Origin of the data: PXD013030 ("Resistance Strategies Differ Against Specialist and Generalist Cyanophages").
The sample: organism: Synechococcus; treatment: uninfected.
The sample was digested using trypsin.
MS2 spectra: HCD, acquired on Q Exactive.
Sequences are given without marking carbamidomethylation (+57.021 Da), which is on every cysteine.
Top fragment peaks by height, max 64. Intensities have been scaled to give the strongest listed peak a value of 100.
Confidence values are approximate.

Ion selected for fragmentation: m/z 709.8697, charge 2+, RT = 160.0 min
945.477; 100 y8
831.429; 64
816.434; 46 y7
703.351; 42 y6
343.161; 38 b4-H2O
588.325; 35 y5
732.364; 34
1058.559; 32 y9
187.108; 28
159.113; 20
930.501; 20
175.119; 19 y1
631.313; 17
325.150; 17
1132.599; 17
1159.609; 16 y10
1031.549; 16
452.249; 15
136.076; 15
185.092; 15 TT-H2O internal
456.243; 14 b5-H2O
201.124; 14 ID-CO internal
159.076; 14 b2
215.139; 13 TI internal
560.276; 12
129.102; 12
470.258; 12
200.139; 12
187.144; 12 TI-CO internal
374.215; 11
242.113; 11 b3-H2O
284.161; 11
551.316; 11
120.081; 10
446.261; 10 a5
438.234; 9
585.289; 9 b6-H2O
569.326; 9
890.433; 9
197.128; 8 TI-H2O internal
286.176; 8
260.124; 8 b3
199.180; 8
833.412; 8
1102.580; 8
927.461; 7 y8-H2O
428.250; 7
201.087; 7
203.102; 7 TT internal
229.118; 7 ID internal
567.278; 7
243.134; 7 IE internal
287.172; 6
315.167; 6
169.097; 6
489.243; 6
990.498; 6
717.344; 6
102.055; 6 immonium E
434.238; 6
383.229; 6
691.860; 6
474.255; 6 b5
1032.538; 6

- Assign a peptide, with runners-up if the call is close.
  TGTTIEIDGAVWR (0.99)
Another precursor seems to contribute: SVVTTVVTAADAAGR, 2+, precursor 709.38. Ions: 187.11 [b2] | 286.18 [b3] | 374.22 [y4] | 489.24 [y5] | 560.28 [y6] | 631.31 [y7] | 732.36 [y8] | 831.43 [y9] | 930.50 [y10] | 1031.55 [y11] | 1132.60 [y12]